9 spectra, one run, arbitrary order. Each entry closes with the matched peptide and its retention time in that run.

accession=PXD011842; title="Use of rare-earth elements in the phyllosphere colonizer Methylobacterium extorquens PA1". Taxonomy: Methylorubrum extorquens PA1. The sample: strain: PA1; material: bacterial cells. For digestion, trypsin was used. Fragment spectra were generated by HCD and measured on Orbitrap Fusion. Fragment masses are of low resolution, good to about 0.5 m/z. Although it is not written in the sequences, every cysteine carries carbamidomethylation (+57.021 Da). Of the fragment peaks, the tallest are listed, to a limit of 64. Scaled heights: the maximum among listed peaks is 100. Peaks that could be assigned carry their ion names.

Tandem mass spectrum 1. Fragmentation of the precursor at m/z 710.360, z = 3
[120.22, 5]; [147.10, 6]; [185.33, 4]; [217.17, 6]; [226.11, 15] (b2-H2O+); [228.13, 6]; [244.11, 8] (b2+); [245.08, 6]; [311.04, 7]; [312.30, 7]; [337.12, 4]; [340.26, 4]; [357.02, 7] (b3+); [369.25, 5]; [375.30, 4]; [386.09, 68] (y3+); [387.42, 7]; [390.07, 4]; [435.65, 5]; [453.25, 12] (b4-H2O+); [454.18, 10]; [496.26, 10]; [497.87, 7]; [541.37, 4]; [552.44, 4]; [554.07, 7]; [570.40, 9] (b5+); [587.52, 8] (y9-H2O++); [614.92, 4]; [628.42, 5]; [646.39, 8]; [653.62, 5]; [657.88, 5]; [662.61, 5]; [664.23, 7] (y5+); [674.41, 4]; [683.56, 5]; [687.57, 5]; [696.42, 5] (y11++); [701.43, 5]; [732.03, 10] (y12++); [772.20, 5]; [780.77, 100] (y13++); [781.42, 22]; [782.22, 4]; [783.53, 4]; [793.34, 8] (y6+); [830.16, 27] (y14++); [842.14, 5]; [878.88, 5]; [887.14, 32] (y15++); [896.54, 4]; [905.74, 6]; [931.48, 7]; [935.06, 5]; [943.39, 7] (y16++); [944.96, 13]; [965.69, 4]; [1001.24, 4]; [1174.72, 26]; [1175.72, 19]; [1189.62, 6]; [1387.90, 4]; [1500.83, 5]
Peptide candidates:
1. ENLNVPATVERIEYDPNR 99%
Recorded at 60.3 min

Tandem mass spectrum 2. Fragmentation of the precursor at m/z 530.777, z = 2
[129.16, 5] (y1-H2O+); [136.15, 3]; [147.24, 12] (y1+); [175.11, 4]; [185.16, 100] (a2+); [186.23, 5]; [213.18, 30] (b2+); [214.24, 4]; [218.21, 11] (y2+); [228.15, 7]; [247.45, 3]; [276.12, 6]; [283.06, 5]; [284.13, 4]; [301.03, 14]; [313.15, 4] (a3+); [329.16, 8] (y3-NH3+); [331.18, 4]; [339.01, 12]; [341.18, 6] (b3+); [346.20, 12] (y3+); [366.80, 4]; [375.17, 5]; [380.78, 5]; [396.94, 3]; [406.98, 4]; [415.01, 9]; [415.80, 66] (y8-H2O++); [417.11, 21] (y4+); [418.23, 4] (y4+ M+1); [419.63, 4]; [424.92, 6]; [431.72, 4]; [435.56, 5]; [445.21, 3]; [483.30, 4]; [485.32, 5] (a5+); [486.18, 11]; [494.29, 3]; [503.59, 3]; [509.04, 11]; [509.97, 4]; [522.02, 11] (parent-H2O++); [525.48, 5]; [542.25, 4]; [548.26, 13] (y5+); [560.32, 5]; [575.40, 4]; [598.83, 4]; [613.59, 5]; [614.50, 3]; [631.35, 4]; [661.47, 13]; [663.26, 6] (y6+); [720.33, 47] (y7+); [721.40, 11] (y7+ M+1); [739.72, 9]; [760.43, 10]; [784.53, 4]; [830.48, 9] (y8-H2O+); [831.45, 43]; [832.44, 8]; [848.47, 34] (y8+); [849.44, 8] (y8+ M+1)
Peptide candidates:
1. LVQGDMAQAK 99%
Recorded at 20.5 min

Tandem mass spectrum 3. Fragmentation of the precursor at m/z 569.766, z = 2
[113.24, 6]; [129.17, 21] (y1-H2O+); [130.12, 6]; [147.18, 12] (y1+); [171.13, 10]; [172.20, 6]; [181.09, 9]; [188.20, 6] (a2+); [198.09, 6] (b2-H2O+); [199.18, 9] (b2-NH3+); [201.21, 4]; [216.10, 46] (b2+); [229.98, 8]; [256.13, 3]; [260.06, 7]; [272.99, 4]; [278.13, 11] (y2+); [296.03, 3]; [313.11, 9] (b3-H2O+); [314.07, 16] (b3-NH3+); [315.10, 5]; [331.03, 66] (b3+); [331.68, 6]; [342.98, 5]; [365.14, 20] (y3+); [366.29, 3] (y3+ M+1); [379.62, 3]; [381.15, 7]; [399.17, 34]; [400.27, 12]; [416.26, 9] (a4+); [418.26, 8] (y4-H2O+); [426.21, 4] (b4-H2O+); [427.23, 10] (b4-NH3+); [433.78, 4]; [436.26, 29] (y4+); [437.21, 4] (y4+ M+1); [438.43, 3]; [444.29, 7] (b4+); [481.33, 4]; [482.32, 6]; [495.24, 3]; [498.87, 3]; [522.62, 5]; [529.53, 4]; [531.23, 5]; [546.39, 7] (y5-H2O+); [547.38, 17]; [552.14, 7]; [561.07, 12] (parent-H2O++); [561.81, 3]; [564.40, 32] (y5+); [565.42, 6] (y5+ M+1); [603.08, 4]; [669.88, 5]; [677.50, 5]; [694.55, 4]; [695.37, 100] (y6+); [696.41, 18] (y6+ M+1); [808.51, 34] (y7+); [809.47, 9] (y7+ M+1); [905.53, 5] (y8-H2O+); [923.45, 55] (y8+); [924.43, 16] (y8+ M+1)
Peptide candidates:
1. TNDLMQASMK 99%
Recorded at 35.3 min

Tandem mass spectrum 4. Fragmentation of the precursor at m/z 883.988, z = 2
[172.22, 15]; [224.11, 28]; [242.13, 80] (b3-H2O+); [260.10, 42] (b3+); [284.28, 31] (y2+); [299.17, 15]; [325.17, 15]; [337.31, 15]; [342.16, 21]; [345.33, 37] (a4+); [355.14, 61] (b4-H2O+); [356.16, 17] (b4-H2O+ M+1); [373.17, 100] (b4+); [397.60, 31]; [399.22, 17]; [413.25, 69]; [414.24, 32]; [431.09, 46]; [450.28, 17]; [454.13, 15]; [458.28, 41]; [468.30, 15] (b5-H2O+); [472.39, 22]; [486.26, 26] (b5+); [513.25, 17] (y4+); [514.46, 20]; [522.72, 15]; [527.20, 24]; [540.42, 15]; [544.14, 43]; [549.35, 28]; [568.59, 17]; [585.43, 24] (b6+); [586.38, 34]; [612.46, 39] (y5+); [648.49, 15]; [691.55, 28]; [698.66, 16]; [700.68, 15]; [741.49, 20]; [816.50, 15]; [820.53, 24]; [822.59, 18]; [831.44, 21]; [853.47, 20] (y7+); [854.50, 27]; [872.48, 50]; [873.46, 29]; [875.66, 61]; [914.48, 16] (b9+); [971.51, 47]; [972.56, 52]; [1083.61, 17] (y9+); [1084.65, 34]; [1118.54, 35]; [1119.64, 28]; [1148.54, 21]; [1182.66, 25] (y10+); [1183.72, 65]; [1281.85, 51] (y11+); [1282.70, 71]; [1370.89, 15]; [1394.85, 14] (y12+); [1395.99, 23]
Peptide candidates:
1. ASTLIVVDDIKVDNHK 99%
Recorded at 47.6 min

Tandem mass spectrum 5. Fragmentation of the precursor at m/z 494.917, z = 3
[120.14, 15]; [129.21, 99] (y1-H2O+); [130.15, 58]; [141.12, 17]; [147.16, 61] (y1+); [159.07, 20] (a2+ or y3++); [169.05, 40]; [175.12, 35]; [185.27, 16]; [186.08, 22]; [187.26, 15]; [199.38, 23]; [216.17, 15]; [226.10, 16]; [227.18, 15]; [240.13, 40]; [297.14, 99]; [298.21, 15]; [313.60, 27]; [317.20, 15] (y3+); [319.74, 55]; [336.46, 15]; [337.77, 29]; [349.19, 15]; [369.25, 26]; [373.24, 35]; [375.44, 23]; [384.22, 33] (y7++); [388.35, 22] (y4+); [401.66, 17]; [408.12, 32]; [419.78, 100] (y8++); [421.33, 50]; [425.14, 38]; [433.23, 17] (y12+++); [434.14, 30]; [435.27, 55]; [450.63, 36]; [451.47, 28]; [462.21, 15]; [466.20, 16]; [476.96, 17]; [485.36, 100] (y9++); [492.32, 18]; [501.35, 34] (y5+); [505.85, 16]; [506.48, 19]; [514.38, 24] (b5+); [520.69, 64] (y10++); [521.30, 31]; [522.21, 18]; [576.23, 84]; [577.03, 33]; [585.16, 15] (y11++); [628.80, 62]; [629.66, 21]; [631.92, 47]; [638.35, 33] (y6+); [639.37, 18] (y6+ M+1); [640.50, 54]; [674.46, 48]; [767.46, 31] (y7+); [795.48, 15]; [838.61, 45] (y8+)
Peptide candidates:
1. EGQQAMAEHLAAVK 99%
Recorded at 33.3 min

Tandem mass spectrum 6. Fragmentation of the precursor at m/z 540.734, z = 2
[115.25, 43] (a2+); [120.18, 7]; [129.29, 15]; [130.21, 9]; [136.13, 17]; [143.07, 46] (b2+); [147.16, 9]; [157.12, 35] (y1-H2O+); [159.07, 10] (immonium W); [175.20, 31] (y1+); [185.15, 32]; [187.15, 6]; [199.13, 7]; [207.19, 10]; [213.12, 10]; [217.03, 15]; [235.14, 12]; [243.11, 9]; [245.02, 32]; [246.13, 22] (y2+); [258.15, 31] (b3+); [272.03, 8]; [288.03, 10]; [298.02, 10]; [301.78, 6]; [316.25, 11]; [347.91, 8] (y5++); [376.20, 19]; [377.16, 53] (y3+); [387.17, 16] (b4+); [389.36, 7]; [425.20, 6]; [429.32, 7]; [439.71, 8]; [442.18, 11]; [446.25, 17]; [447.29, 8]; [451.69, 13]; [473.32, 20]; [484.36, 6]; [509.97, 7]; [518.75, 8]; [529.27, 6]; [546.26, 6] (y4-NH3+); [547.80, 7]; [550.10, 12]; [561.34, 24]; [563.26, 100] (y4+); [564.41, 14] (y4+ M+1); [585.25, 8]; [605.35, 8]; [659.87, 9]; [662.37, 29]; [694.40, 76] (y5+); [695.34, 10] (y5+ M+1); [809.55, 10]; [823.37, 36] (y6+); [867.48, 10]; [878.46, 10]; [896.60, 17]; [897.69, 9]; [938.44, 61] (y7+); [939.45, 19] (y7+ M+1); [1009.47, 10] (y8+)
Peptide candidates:
1. AADEMWMAR 99%
Recorded at 47.3 min

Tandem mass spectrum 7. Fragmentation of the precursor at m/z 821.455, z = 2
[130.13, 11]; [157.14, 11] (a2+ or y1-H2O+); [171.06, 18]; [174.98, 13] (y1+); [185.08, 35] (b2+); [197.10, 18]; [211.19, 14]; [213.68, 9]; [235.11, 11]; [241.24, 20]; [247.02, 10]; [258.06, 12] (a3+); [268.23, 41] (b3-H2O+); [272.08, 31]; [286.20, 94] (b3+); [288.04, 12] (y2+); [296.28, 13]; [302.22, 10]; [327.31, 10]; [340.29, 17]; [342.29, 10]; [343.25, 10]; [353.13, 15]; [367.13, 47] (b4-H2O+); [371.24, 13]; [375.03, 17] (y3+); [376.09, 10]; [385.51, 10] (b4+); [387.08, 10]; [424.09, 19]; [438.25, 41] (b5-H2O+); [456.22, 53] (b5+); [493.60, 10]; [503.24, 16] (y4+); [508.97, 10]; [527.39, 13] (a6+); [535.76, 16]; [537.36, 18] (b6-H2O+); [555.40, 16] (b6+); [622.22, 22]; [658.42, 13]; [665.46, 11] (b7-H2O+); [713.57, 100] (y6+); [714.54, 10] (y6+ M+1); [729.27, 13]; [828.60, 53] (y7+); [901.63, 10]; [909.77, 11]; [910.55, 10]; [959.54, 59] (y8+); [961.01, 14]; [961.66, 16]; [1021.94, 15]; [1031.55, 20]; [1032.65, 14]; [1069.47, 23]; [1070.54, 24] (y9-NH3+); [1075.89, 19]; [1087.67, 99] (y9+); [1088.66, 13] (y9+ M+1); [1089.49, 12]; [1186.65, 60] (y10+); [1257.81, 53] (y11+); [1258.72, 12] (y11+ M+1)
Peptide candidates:
1. ALTVAVQMDPIQSIR 99%
Recorded at 74.7 min

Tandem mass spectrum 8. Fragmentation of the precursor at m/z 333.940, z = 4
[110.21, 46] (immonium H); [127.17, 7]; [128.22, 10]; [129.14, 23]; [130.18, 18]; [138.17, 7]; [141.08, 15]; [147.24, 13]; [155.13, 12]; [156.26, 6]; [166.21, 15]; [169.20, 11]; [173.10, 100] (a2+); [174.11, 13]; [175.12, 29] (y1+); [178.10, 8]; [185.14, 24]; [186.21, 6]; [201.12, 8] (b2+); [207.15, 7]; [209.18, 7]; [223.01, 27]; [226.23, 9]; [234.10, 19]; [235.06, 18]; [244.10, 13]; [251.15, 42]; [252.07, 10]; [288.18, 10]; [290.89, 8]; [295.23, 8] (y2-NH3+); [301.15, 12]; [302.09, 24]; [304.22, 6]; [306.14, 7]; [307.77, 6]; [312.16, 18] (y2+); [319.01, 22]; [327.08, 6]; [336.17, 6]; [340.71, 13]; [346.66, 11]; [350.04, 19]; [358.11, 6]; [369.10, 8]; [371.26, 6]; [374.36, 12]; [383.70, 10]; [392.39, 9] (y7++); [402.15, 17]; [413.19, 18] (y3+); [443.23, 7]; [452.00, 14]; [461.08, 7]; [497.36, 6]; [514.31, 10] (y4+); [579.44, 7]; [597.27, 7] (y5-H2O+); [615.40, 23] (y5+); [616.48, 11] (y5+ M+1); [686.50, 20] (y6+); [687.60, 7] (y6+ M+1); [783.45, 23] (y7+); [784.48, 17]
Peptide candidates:
1. SLVIHPATTTHR 99%
Recorded at 16.7 min

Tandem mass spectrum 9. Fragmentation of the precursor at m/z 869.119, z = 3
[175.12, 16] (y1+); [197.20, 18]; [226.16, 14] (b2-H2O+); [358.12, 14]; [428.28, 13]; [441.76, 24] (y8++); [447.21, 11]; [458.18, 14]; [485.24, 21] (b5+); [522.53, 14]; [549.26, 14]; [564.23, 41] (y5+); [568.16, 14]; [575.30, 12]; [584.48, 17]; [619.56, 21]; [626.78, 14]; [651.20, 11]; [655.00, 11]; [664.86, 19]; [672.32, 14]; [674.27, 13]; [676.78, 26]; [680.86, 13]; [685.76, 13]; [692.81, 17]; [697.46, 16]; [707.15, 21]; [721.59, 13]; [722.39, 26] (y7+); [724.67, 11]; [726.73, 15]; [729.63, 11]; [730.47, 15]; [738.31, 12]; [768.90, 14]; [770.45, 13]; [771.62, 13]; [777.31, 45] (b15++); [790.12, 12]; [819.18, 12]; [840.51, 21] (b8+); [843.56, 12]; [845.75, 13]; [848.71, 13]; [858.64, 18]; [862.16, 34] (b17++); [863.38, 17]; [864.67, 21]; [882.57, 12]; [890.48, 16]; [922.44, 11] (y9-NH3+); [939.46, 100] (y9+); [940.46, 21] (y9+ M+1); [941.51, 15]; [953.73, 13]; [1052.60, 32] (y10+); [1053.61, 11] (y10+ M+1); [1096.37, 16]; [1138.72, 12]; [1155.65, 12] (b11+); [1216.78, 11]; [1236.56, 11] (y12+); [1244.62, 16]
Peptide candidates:
1. DKLGANQLISDLTLALGCGTGANFR 99%
Recorded at 104.5 min